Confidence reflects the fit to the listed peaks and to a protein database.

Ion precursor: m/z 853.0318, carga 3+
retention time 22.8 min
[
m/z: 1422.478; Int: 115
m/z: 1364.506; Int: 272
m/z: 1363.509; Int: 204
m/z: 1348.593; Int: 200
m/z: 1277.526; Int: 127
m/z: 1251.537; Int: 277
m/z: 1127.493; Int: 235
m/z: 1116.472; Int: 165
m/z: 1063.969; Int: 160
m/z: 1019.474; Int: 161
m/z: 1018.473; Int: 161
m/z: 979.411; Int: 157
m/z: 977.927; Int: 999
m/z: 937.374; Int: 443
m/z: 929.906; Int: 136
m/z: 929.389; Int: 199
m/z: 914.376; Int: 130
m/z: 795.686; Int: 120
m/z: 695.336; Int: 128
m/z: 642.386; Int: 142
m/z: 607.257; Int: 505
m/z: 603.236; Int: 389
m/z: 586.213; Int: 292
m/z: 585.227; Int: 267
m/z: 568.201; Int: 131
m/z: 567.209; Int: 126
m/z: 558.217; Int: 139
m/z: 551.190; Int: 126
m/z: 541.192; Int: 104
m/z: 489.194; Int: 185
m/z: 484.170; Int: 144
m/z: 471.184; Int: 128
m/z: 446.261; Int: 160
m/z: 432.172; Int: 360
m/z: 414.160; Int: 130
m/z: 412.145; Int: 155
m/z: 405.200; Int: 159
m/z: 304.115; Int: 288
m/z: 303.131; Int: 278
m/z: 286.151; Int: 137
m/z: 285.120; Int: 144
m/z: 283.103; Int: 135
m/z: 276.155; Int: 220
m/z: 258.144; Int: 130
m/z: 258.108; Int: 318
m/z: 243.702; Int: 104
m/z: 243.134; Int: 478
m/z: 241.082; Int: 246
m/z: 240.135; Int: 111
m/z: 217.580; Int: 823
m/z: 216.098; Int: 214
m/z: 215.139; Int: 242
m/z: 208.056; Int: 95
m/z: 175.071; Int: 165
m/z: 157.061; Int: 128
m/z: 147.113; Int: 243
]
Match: SSQEGNPPLEEESHVGTGN(+0.98)SDEEK
Reliability: 0.85
Monoisotopic mass: 2556.0736 Da
Precursor error: -0.0 ppm
Share of listed intensity explained: 51%
Bonds covered: 10 of 23
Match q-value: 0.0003
Protein: Secretogranin-1 (CHGB, P23389)
Stretches of unproven order: P7-V15, G16-N19, S20-D21
Fragment assignments: 147.113 = y1, 157.061 = b2-H2O, 175.071 = b2, 215.139 = internal-LE-CO, 216.098 = internal-SQ, 243.134 = internal-LE, 258.108 = internal-QE, 258.144 = y2-H2O, 276.155 = y2, 285.120 = b3-H2O, 303.131 = b3, 405.200 = y3, 414.160 = b4-H2O, 432.172 = b4, 471.184 = b5-H2O, 489.194 = b5, 585.227 = b6-H2O, 586.213 = b6-NH3, 603.236 = b6, 607.257 = y5, 937.374 = y9, 977.927 = y18++

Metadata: Origin (species): Bos taurus. Conditions of this sample: material: anterior pituitary; time: 21 weeks of age. Proteolysis: trypsin. Acquisition details: instrument Q Exactive HF, fragmentation HCD.